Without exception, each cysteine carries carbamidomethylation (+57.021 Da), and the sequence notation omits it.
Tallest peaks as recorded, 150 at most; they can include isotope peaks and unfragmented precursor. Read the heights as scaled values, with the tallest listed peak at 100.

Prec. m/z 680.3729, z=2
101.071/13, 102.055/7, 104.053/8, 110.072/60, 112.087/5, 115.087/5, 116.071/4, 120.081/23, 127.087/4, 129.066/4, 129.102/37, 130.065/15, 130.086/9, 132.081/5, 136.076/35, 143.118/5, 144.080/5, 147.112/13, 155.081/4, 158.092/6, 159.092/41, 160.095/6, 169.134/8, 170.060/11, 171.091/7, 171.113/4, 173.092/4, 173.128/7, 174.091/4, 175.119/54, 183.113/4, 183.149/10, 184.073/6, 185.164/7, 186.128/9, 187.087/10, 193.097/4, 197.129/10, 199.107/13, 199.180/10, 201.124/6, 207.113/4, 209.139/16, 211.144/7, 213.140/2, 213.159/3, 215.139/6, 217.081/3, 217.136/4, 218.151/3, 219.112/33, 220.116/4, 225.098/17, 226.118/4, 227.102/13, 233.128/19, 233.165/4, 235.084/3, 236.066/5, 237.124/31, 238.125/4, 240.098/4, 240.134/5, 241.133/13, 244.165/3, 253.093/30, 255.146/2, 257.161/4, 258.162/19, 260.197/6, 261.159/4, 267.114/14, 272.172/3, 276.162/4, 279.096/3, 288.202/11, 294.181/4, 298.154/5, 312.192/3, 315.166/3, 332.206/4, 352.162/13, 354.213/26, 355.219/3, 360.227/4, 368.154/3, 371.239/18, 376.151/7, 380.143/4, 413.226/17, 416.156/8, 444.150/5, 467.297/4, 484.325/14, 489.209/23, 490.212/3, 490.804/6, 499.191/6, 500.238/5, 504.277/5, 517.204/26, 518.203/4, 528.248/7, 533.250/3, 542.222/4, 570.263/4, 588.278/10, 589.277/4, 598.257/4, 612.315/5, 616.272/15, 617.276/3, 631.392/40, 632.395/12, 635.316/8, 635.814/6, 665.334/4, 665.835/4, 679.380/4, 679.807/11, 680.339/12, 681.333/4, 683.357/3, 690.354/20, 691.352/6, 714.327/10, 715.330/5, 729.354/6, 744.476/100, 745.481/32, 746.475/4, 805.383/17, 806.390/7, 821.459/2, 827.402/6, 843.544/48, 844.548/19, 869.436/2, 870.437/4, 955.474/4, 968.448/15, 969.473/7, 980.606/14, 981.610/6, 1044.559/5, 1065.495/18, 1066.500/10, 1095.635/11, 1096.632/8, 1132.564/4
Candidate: TYDHVLFLPVR (99%)
Formula: C65H98N16O16
Backbone bonds with an ion: 8 of 10
From protein: Dolichyl-diphosphooligosaccharide--protein glycosyltransferase subunit WBP1 (NCU00669, Q7SHY4)
Location: 72-82
Protein's organism: Neurospora crassa
Neutral mass: 1358.731 Da
Order not fixed by the main ion series: T1-Y2, P9-V10
Identified fragments: 744.476 -> y6, 110.072 -> imm. H, 175.119 -> y1, 843.544 -> y7, 631.392 -> y5, 136.076 -> imm. Y, 745.481 -> y6 isotope, 237.124 -> a2, 253.093 -> DH internal, 354.213 -> y3-NH3, 517.204 -> b4, 489.209 -> a4, 120.081 -> imm. F, 844.548 -> y7 isotope, 371.239 -> y3, 225.098 -> DH-CO internal, 616.272 -> b5, 484.325 -> y4, 980.606 -> y8, 352.162 -> DHV internal, 632.395 -> y5 isotope, 1095.635 -> y9, 588.278 -> a5, 197.129 -> PV internal, 183.149 -> LP-CO internal, 1096.632 -> y9 isotope, 416.156 -> YDH internal, 169.134 -> PV-CO internal, 211.144 -> LP internal, 185.164 -> VL-CO internal, 729.354 -> b6, 158.092 -> y1-NH3, 981.610 -> y8 isotope, 499.191 -> b4-H2O, 490.804 -> y8^2, 112.087 -> imm. R-NH3, 261.159 -> LF internal, 589.277 -> a5 isotope, 238.125 -> a2 isotope, 467.297 -> y4-NH3, 233.165 -> LF-CO internal, 518.203 -> b4 isotope, 380.143 -> b3, 598.257 -> b5-H2O, 360.227 -> VLF internal, 257.161 -> y2-NH3, 617.276 -> b5 isotope, 213.159 -> VL internal, 490.212 -> a4 isotope, 279.096 -> YD internal, 355.219 -> y3-NH3 isotope

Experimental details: The sample material stems from Neurospora crassa. Sample details: strain: FGSC 2489; genotype: wild type; medium: Vogel's salts, pre-grown on 2% sucrose; treatment: glucomannodextrins; dose: 2 mM; time: 2 minute. Protease: trypsin. Acquisition instrument: Q Exactive.